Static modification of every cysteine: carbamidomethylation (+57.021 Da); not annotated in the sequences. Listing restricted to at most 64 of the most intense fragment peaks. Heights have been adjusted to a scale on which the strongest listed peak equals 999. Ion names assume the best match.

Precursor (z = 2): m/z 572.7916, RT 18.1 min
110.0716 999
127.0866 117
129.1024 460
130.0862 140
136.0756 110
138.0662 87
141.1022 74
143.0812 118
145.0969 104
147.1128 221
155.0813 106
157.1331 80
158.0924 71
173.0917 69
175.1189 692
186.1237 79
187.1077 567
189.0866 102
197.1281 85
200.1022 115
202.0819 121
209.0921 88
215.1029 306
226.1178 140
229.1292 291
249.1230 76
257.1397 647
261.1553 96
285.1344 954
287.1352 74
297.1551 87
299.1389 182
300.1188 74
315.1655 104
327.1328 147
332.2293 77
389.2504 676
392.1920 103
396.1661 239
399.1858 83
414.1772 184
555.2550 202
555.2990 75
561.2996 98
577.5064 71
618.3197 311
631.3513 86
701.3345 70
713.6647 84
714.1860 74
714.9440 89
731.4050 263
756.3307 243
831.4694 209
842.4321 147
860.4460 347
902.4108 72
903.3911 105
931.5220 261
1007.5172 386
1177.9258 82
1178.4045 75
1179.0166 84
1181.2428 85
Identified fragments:
immonium H	110.0716
y1-H2O	129.1024
y1-NH3	130.0862
y1	147.1128
a2	257.1397
b2	285.1344
y2	389.2504
b3-H2O	396.1661
b3	414.1772
y4	561.2996
y5	618.3197
y6	731.4050
b7	756.3307
y7-H2O	842.4321
y7	860.4460
y8	1007.5172
Peptide: HFELGGDK[GG]K
P(correct): 99%
Modifications: a diglycine remnant of ubiquitin on K8
Elemental formula: C50H77N15O16
Calculated mass: 1143.5673 Da
Matched intensity: 50%
Bonds covered: 7 of 8
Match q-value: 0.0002
Neutral mass: 1143.569 Da

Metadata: The sample was obtained from Phaffia rhodozyma. Conditions of this sample: strain: CBS 6938; genotype: wild type; material: cells; time: 12 h culture; extract: K-ε-GG ubiquitin remnant peptide enrichment. Protease used: trypsin. The measurements used Q Exactive HF-X as the mass spectrometer and HCD for fragmentation.